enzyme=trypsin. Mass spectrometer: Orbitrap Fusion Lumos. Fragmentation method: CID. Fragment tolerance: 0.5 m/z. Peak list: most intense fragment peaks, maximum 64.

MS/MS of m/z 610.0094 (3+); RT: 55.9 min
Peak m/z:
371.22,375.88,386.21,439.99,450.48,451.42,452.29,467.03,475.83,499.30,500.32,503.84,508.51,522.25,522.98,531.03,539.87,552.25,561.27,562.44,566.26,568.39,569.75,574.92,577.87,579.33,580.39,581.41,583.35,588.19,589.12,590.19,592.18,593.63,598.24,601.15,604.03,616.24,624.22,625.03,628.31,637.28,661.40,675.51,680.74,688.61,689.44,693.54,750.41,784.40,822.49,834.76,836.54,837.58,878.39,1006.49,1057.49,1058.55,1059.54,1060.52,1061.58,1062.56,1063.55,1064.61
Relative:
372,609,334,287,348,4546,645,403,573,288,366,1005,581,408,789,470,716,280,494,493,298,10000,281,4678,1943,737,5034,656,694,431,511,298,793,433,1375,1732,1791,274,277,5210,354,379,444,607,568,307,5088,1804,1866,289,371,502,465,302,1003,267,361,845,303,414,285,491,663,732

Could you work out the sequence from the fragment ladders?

The precursor sits at m/z 610.0094 with charge 3+, so the neutral mass is 1827.006 Da.

y series (read from the C-terminus; start 19.018, water plus a proton):
y1 451.42: +432.40 = K(+304.21)
y2 580.39: +128.97 = E
y3 693.54: +113.15 = L/I
y4 822.49: +128.95 = E
Gap between the last y ion and the whole peptide (MH+): 1005.52 = a gap (residues unknown)

In the b series, reading runs from the N-terminus and begins at a proton (1.007):
b2 566.26: +565.25 = perhaps C(+57.02) + T, or F + N, or M(+15.99) + N, after taking off the terminal +304.21 (order unknown)
b3 637.28: +71.02 = A
b4 750.41: +113.13 = L/I
b5 878.39: +127.98 = Q
b6 1006.49: +128.10 = Q

Together the steps give [gap 565.25]ALQQELEK[+304.2071], with each open stretch written as its mass. L is written for L/I.

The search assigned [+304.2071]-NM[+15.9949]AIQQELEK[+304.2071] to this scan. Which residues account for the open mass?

565.25 Da is [+304.2071]-NM[+15.9949], whose residues add up to 565.285.
Calculated mass 1827.006 Da; observed 1827.006 Da.

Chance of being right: 0.99
Interpreted peaks: 451.42 -> y1, 452.29 -> y1 13C, 475.83 -> y5^2, 503.84 -> b6^2, 539.87 -> y6^2, 566.26 -> b2, 568.39 -> b7^2, 580.39 -> y2, 581.41 -> y2 13C, 604.03 -> precursor-H2O^3, 625.03 -> b8^2, 637.28 -> b3, 675.51 -> y3-H2O, 689.44 -> b9^2, 693.54 -> y3, 750.41 -> b4, 822.49 -> y4, 878.39 -> b5, 1006.49 -> b6